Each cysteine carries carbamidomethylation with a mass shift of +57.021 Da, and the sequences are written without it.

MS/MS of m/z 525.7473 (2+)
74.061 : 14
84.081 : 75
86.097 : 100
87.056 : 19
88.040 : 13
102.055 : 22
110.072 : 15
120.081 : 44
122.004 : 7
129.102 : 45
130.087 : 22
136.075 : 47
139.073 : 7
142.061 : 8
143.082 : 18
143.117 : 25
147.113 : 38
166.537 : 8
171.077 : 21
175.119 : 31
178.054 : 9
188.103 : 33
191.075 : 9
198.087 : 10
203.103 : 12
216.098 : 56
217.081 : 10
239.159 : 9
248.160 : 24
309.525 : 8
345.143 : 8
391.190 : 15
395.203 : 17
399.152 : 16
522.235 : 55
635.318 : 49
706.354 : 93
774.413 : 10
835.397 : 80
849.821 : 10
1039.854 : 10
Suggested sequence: NTEAIMTDR - near certain, 99%
Modifications: none; Chemical formula: C41H71N13O17S; Theoretical neutral mass: 1049.4812 Da; Precursor neutral mass: 1049.480 Da; Residues whose order the peaks leave open: N1-T2, T7-D8
Assignments:
y1: 175.119
y3: 391.190
y4: 522.235
y5: 635.318
y6: 706.354
y7: 835.397
b2: 216.098
b3: 345.143
b2-H2O: 198.087
b4-NH3: 399.152
a1: 87.056
a2: 188.103
internal TD: 217.081
immonium T: 74.061
immonium L/I: 86.097
immonium D: 88.040
immonium E: 102.055

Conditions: Biological source: Flavobacterium johnsoniae. Conditions of this sample: strain: CJ1827 (streptomycin-resistant derivative of ATCC 17061); material: cell lysate; medium: Casitone Yeast Extract (CYE); extract: anti-GFP co-immunoprecipitation after DSSO cross-linking. Enzyme used for proteolysis: trypsin. Spectrometer: Q Exactive Plus. The peak lists were processed by MaxQuant, which moves fragments of known charge to their 1+ m/z.